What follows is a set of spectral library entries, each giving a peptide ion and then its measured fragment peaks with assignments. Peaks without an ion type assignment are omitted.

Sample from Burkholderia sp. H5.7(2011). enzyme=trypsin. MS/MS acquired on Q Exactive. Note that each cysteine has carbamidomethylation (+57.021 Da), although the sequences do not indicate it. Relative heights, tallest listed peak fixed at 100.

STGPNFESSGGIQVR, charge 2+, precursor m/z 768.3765
161.092/5 <a2>
175.119/12 <y1>
212.103/16 <internal PN>
228.098/4 <b3-H2O>
269.125/10 <internal GPN>
274.187/5 <y2>
402.246/10 <y3>
416.189/4 <internal GPNF>
440.177/12 <b5-NH3>
488.210/3 <internal PNFE>
572.347/4 <y5>
587.247/3 <b6-NH3>
629.371/30 <y6>
645.822/25 <y12^2>
674.334/10 <y13^2>
716.404/28 <y7>
803.436/100 <y8>
914.469/5 <y9-H2O>
932.477/83 <y9>
1079.545/44 <y10>
1193.590/13 <y11>
1347.675/11 <y13>
Posterior probability: 0.99

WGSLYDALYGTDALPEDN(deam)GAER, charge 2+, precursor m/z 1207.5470
175.119/9 <y1>
244.106/2 <b2>
258.146/2 <internal GSL>
304.161/2 <y2>
313.129/3 <b3-H2O>
331.140/13 <b3>
416.226/2 <a4>
426.213/6 <b4-H2O>
432.220/59 <y4>
444.222/3 <b4>
463.218/2 <internal LYDA>
529.236/2 <y5-H2O>
547.248/34 <y5>
607.278/8 <b5>
662.277/10 <y6>
704.301/3 <b6-H2O>
722.318/6 <b6>
775.350/6 <b7-H2O>
791.320/2 <y7>
793.351/6 <b7>
870.359/2 <y8-H2O>
871.350/2 <y8-NH3>
878.441/3 <a8>
888.372/100 <y8>
906.430/7 <b8>
1001.459/14 <y9>
1069.484/6 <b9>
1072.497/22 <y10>
1187.531/12 <y11>
1288.575/13 <y12>
1327.571/6 <y13-H2O>
1345.591/52 <y13>
1490.654/3 <y14-H2O>
1508.657/45 <y14>
1621.746/15 <y15>
1692.754/7 <y16>
1807.784/8 <y17>
1970.844/6 <y18>
Posterior probability: 0.99